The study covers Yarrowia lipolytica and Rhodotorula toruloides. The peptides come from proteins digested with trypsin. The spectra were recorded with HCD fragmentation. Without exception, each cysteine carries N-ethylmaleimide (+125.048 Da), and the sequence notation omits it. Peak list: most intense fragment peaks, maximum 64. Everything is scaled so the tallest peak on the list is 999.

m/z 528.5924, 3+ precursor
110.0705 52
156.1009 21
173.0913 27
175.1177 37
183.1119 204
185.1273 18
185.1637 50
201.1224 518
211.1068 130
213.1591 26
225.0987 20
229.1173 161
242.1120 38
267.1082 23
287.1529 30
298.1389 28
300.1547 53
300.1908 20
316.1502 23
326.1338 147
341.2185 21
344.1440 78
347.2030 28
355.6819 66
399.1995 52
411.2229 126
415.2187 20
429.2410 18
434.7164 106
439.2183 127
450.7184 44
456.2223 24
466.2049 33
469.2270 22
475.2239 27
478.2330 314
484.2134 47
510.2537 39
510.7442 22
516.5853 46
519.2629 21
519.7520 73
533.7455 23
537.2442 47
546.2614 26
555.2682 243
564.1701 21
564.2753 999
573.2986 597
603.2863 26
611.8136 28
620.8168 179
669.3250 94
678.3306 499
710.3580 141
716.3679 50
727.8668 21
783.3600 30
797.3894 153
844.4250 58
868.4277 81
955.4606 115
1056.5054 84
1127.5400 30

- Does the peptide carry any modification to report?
  Negative.

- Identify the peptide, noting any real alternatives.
  - EVDLATSASHPETAR (very strong)

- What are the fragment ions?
  imm. H at 110.07; AT internal at 173.09; y1 at 175.12; LA internal at 185.13; a2 at 201.12; b2-18 at 211.11; SH internal at 225.10; b2 at 229.12; y5^2+ at 287.15; DLA internal at 300.15; a3 at 316.15; b3-18 at 326.13; b3 at 344.14; y3 at 347.20; y6^2+ at 355.68; y7^2+ at 399.20; y8^2+ at 434.72; b4-18 at 439.22; y9-18^2+ at 469.23; y9^2+ at 478.23; b5-18 at 510.25; y10-18^2+ at 519.75; y11-18^2+ at 555.27; y11^2+ at 564.28; y5 at 573.30; y12-18^2+ at 611.81; y12^2+ at 620.82; y13-18^2+ at 669.33; y13^2+ at 678.33; y6 at 710.36; y14^2+ at 727.87; y7 at 797.39; y8 at 868.43; y9 at 955.46; y10 at 1056.51; y11 at 1127.54
Likely interfering peptide: VIQLQGDQR, charge 2, m/z 528.79; its peaks: b2 at 213.16; b3 at 341.22; y4 at 475.22; y5 at 603.29; y6 at 716.37; y7 at 844.43